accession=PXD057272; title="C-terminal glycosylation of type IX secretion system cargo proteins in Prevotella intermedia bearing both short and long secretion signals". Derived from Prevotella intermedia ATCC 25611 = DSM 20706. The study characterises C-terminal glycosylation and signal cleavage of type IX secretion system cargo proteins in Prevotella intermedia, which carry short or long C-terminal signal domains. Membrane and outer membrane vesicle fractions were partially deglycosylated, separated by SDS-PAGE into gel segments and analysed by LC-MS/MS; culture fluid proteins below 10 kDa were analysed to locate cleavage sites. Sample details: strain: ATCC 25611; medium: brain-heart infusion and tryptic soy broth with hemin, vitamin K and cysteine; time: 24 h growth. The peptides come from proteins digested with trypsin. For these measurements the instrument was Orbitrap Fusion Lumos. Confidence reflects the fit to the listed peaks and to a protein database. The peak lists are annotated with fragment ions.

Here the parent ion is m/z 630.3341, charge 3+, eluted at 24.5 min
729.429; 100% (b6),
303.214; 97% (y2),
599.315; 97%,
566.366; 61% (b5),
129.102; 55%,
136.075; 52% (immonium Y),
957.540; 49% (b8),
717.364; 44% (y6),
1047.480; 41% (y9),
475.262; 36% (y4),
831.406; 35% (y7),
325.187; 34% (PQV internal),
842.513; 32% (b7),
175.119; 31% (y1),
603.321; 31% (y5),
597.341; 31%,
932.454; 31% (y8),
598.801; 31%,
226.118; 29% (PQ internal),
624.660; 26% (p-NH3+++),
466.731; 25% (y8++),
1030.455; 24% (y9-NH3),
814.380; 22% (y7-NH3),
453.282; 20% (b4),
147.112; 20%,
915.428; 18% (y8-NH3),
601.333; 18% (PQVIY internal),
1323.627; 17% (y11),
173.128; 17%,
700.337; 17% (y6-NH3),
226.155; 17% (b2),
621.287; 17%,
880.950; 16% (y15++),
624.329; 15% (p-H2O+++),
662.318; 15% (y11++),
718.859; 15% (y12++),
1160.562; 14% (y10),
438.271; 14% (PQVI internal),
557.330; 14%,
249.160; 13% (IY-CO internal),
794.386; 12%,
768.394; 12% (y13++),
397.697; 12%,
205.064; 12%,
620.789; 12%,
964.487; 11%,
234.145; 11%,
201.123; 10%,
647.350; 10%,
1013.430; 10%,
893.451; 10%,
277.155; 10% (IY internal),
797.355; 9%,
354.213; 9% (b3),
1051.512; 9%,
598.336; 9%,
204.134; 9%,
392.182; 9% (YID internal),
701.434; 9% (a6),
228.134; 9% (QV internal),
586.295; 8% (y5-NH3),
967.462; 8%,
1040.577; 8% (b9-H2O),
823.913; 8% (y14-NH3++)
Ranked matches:
* KPQVIYIDTNNQGDKR (prob. 99%)
Molecular formula: C81H133N25O27
Theoretical neutral mass: 1887.9803 Da
Error: +0.1 ppm
Explained intensity: 71%
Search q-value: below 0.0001